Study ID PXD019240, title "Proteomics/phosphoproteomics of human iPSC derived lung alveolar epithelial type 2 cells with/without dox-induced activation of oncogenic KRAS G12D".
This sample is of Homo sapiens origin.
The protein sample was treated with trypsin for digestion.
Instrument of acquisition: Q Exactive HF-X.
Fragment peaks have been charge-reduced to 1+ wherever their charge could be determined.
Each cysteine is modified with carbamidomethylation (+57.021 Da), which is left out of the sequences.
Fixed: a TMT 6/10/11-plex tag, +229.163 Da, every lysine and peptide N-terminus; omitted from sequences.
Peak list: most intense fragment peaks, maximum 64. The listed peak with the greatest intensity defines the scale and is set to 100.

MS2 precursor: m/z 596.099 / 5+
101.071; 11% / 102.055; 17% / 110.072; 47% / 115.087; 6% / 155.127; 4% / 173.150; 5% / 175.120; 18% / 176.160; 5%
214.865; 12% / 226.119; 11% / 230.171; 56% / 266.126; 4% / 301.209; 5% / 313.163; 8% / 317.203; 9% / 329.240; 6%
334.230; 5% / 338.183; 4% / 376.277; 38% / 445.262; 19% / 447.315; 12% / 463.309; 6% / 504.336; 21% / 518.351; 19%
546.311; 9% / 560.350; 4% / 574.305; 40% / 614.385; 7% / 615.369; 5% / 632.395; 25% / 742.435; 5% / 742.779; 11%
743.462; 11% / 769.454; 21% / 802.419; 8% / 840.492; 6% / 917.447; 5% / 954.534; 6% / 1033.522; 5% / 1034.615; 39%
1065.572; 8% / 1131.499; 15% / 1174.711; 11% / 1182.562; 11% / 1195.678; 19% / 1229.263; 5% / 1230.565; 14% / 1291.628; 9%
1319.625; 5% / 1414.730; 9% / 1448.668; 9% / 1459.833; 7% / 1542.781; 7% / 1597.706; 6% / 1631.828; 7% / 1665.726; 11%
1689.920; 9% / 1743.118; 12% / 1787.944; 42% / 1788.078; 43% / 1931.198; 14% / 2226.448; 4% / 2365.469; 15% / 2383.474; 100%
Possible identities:
- SQEIDDHQHEM(ox)SVLQNAHQQK | 99%
Theoretical neutral mass: 2975.4561 Da | Intensity explained: 43% | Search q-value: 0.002 | From protein: Thyroid receptor-interacting protein 11 (TRIP11, Q15643) | Position in protein: 226-246 | Neutral mass: 2975.459 Da | Residues whose order the peaks leave open: I4-D5, H7-Q8, M11-V13, L14-Q15
Explained peaks:
ion	m/z
whole tag	230.171
imm H	110.072
b_3	574.305
y_1	376.277
y_3	632.395
y_4	769.454
y_2	504.336
y_8	1195.678
b_2	445.262
imm E	102.055
b_8	1182.562
imm Q	101.071
b_10	1448.668
a_3	546.311
b_1	317.203
a_9	1291.628
y_7-17	1065.572
b_5	802.419
y_3-18	614.385
y_5	840.492
y_6	954.534
b_9	1319.625
y_3-17	615.369
b_6	917.447